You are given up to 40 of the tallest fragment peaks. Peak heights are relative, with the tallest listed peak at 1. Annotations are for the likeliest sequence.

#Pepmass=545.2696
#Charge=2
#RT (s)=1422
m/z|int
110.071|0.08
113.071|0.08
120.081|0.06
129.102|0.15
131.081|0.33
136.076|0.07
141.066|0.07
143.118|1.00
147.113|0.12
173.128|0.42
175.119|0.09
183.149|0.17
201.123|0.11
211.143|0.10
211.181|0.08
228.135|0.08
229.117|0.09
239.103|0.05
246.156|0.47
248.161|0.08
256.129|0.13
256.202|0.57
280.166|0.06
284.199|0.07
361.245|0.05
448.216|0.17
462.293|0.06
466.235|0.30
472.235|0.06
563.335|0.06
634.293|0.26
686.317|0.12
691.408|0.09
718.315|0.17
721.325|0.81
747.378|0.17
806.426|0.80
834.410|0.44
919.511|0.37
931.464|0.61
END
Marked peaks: y1 +R = 175.12 | y2 +A = 246.16 | y4 +SD = 448.22 | y5 +W = 634.29 | y6 +S = 721.33 | y7 +L = 834.41 | y8 +P = 931.46 | y8(2+) = 466.24 | b2 +[Carbamidomethyl]-TP = 256.13 | a1 = 131.08 | a2 = 228.14 | internal LS-CO = 173.13 | internal PL-CO = 183.15 | internal LS = 201.12 | internal PL = 211.14 | internal PLSWSD = 686.32
Best hit: [Carbamidomethyl]-TPLSWSDAR
Posterior probability: 0.80

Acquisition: Sample source (organism): Scophthalmus maximus. Recorded for this sample: material: liver lipid droplets; time: 48 hours post-injection; treatment: PBS injection (control). Digestion was done with trypsin. MS2 spectra: HCD, acquired on Q Exactive HF.